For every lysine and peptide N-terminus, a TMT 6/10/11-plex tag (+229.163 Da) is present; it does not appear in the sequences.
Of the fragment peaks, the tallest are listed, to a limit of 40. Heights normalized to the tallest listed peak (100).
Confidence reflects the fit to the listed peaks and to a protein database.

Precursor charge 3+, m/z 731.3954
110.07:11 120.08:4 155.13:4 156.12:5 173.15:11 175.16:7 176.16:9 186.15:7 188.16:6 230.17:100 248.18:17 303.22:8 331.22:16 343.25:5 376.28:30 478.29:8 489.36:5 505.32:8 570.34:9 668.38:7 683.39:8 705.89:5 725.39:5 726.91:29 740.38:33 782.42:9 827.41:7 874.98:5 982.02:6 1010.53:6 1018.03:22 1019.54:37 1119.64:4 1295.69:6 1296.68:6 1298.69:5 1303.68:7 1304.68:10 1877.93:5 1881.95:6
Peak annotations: 230.17 [whole tag] | 740.38 [b4] | 376.28 [y1] | 726.91 [y8^2] | 331.22 [b1] | 782.42 [y4] | 570.34 [y5^2] | 478.29 [b2] | 683.39 [y7^2] | 505.32 [y2] | 303.22 [a1] | 827.41 [b5] | 668.38 [y3] | 705.89 [b8^2] | 725.39 [parent-H2O^3] | 120.08 [F immonium]
Plausible peptides:
  TFFDSPEKNYEK (almost certain)
Mods: only the fixed ones
Precursor error: -5.7 ppm
Share of listed intensity explained: 57%
Protein: NADH dehydrogenase [ubiquinone] 1 beta subcomplex subunit 5, mitochondrial (NDUFB5, F7CB31)
Location: 179-190
Protein's organism: Equus caballus

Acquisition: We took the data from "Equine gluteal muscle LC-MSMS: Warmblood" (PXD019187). The sample analysed here came from Equus caballus. Sample details: strain: Warmblood; material: gluteus medius muscle; mixed groups: myofibrillar myopathy and control horses in one TMT10 set; extract: RIPA buffer protein extract, tryptic peptides. Protein digestion was performed with trypsin. Acquisition was done on Q Exactive HF.